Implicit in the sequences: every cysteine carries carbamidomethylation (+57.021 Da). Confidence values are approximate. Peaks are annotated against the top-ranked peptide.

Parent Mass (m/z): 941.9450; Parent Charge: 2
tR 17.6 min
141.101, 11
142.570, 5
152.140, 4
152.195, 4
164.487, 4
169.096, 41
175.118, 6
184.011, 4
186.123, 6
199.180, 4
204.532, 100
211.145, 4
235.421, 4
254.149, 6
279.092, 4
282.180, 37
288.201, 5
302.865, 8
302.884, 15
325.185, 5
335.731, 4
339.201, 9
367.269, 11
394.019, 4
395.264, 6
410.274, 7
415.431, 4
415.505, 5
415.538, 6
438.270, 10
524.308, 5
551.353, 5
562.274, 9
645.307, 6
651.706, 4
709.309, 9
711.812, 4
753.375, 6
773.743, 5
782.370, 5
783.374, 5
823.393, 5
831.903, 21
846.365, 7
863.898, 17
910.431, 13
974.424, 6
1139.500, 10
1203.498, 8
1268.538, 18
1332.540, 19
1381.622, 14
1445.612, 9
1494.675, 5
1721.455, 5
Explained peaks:
y1 175.118
y2 288.201
y4 562.274
y5 709.309
y6 846.365
y7 974.424
y9 1203.498
y10 1332.540
y11 1445.612
y14 2+ 863.898
b3 254.149
b4 325.185
b5 438.270
b6 551.353
y5-CH4SO 645.307
y6-CH4SO 782.370
y7-CH4SO 910.431
y9-CH4SO 1139.500
y10-CH4SO 1268.538
y11-CH4SO 1381.622
y14-CH4SO 2+ 831.903
a5 410.274
PAL internal 282.180
PALI internal 395.264
PALIE internal 524.308
Top hit: GVPALIENDQHM[+15.9949]NCIR - 0.99
PTMs: oxidation on M12
Chemical formula: C77H127N25O26S2
Calculated mass: 1881.8826 Da
Intensity explained: 47%
Protein match: Glycogen debranching enzyme (Agl, F8VPN4)
Residues: 270-285
Protein's organism: Mus musculus
Measured neutral mass: 1881.875 Da

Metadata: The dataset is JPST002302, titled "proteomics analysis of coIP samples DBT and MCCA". Taxon: Mus musculus. Sample details: treatment: anti-DBT antibody pull-down. Digestion enzyme: trypsin. The fragmentation method was HCD, and the measurements were made on Q Exactive.